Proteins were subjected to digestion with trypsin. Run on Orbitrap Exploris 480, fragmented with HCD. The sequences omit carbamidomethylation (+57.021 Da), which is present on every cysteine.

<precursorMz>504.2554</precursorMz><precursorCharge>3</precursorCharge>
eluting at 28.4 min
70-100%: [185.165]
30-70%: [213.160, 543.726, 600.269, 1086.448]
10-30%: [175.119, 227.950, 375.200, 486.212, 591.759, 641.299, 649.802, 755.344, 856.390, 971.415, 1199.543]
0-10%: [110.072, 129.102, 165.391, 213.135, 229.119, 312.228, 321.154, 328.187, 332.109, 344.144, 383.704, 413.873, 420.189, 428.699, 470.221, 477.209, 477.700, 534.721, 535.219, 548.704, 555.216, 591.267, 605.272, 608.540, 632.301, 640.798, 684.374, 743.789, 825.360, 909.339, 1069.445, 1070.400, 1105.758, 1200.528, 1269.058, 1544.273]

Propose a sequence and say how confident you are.
VLVLDDTNHEAER, 99%

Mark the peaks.
110.072  imm(H)
175.119  y1
185.165  a2
213.160  b2
229.119  LD internal
312.228  b3
321.154  y5 2+
328.187  VLD internal
332.109  DDT internal
344.144  LDD internal
375.200  y3
420.189  y7-NH3 2+
428.699  y7 2+
477.209  y8-H2O 2+
477.700  y8-NH3 2+
486.212  y8 2+
534.721  y9-H2O 2+
543.726  y9 2+
591.267  y10-H2O 2+
591.759  y10-NH3 2+
600.269  y10 2+
640.798  y11-H2O 2+
641.299  y5
649.802  y11 2+
755.344  y6
856.390  y7
971.415  y8
1086.448  y9

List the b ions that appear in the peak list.
b2 and b3.

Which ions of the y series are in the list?
y1, y3, y5, y6, y7, y8, y9, y10 and y11.